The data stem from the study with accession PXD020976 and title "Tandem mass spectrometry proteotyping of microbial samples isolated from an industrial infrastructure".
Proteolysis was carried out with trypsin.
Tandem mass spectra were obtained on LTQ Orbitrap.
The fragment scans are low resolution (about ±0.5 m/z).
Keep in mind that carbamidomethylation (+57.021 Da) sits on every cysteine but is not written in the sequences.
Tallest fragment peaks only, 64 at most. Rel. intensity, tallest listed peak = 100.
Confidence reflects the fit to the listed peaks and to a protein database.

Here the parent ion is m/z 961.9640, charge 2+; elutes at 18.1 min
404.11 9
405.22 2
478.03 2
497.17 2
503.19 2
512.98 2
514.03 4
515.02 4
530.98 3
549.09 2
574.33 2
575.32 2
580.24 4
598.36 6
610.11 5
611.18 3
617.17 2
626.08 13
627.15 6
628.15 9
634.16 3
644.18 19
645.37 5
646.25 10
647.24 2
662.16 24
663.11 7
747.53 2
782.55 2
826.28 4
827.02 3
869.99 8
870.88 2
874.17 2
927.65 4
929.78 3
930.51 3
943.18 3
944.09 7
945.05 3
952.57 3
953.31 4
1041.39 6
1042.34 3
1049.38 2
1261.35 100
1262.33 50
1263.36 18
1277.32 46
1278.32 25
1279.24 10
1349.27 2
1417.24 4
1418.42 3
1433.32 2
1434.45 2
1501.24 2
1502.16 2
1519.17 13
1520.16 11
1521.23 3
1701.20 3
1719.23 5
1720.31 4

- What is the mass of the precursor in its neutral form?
  A neutral mass of 1921.913 Da follows from (m/z − 1.00728) × 2.

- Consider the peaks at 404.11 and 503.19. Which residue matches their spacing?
  Measured gap 99.08 versus residue mass 99.07: a match to valine (V).

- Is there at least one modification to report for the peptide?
  Yes, this peptide has oxidation on M5.

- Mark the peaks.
  - y12, 1261.35
- y12 isotope, 1262.33
- b7, 662.16
- b7-H2O, 644.18
- y4, 404.11
- y17 2+, 869.99
- b7 isotope, 663.11
- b7-H2O isotope, 645.37
- y16 2+, 826.28
- a7, 634.16
- b10-H2O, 943.18
- y10, 1049.38
- y4 isotope, 405.22
- y5, 503.19
- y6, 574.33
- b9, 874.17

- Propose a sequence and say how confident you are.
  ALSSM(+15.99)GVPDSQMEAVSLGK, probability 0.98

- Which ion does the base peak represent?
  That peak, m/z 1261.35, is y12: the last 12 residues (PDSQMEAVSLGK), charge 1+.

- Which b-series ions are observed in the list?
  b7 and b9.